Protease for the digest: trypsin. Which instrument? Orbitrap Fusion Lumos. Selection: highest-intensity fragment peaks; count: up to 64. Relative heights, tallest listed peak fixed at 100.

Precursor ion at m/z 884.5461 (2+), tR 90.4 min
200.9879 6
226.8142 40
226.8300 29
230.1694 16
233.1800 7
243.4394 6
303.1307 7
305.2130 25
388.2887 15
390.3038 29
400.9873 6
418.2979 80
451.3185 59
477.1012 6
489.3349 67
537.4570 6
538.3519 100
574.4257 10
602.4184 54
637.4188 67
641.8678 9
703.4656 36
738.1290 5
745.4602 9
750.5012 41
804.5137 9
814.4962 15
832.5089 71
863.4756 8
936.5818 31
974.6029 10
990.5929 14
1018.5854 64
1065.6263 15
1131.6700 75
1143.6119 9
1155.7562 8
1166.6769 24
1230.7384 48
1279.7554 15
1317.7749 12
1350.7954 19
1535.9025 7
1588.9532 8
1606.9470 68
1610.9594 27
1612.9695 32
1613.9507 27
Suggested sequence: [+304.2071]-LALTEWLVSK[+304.2071]
How sure: 99%
Calculated mass: 1767.0792 Da; Precursor mass error: -0.9 ppm; Bonds covered: 9 of 9; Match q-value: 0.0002; Neutral mass: 1767.078 Da; Stretches of unproven order: none
Fragment matches: 305.2130 tag ion; 390.3038 a1; 418.2979 b1; 451.3185 y1; 489.3349 b2; 538.3519 y2; 574.4257 a3; 602.4184 b3; 637.4188 y3; 703.4656 b4; 750.5012 y4; 804.5137 a5; 814.4962 b5-H2O; 832.5089 b5; 936.5818 y5; 990.5929 a6; 1018.5854 b6; 1065.6263 y6; 1131.6700 b7; 1166.6769 y7; 1230.7384 b8; 1279.7554 y8; 1317.7749 b9; 1350.7954 y9